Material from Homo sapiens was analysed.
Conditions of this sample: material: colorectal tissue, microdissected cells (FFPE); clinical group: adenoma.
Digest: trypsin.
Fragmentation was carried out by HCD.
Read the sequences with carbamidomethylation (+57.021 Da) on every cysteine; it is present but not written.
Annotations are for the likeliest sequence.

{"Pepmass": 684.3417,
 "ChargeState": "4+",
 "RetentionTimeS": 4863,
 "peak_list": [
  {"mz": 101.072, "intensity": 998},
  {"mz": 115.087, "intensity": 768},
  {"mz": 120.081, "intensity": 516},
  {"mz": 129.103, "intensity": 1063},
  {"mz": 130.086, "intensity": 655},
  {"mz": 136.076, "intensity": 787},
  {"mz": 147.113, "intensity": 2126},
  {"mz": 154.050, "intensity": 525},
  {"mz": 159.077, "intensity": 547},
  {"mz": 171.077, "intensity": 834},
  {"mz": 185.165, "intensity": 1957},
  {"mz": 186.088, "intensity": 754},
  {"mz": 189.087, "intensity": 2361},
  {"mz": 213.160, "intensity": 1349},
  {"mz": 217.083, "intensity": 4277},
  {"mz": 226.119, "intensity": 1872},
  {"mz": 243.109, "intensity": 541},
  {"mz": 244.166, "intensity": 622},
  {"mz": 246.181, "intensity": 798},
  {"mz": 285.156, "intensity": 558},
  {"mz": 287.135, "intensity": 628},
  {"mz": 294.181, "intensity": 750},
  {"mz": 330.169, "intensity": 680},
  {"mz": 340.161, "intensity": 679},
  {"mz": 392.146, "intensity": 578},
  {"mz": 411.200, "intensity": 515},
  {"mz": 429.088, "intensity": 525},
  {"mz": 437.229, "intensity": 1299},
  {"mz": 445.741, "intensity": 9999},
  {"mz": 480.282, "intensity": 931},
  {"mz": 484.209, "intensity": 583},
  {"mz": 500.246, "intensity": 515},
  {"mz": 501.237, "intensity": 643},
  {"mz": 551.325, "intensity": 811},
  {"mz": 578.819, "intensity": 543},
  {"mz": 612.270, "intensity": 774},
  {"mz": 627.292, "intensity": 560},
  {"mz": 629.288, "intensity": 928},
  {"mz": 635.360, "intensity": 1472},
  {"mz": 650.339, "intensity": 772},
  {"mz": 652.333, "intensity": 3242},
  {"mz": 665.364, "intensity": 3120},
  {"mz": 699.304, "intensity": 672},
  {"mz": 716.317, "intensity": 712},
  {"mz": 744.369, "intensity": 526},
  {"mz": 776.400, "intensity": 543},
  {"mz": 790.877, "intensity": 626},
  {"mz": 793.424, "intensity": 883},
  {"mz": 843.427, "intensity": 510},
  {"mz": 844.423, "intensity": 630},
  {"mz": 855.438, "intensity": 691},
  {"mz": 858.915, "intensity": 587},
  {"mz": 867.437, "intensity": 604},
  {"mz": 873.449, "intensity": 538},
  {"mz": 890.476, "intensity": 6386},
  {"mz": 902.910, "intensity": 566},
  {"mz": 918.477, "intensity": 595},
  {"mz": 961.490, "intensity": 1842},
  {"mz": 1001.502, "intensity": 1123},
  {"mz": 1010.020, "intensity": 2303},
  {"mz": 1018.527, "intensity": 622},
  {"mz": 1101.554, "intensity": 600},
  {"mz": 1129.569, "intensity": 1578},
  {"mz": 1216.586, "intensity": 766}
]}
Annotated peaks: [(147.113, "y1 +K"), (246.181, "y2 +V"), (480.282, "y4 +SF"), (551.325, "y5 +A"), (665.364, "y6 +N"), (793.424, "y7 +Q"), (890.476, "y8 +P"), (445.741, "y8++"), (1018.527, "y9 +Q"), (961.490, "y18++"), (1010.020, "y19++ +P"), (217.083, "b2 +SE"), (330.169, "b3 +L"), (501.237, "b5 +GN"), (629.288, "b6 +Q"), (716.317, "b7 +S"), (858.915, "b17++"), (129.103, "y1-H2O"), (130.086, "y1-NH3"), (776.400, "y7-NH3"), (873.449, "y8-NH3"), (437.229, "y8-NH3++"), (1001.502, "y9-NH3"), (484.209, "b5-NH3"), (612.270, "b6-NH3"), (699.304, "b7-NH3"), (189.087, "a2"), (159.077, "TG internal"), (186.088, "GQ internal"), (226.119, "QP internal"), (243.109, "NQ internal"), (285.156, "LGN internal"), (287.135, "TGQ internal"), (340.161, "PQN internal"), (411.200, "GQPQ internal"), (101.072, "imm. Q"), (120.081, "imm. F")]
Interpretation: SELGNQSPSTSSRQVTGQPQNASFVK, probability 0.99
Mods: none
Calculated mass: 2733.3318 Da
Mass error: +2.2 ppm
Bond coverage: 14 of 25
Source protein: Torsin-1A-interacting protein 1 (TOR1AIP1, Q5JTV8)
Location: 309-334
Species: Homo sapiens
Observed mass: 2733.338 Da
Residues the ladder does not order: S1-E2, G4-N5, S9-G17, S23-F24